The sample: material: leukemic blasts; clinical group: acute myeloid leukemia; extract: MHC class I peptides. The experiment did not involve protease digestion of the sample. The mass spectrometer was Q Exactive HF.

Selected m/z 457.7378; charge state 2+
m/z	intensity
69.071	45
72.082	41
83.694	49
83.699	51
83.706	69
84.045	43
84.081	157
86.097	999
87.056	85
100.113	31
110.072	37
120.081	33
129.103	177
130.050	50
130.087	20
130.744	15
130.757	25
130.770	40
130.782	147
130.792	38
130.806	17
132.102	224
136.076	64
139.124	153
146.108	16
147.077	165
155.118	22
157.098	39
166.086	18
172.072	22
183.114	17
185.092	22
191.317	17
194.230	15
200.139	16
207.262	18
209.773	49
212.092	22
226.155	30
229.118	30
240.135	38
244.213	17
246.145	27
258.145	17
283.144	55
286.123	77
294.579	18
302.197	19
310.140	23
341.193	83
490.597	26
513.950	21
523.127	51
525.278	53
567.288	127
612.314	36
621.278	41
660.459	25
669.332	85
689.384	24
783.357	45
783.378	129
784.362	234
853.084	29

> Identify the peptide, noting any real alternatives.
SPRPSSGNI - confident

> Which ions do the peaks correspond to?
86.097 Imm-L/I
87.056 Imm-N
132.102 y1
157.098 a2
185.092 b2
229.118 y2-17
246.145 y2
341.193 b3
525.278 b5
612.314 b6
669.332 b7
783.378 b8

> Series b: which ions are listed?
b2, b3, b5, b6, b7 and b8.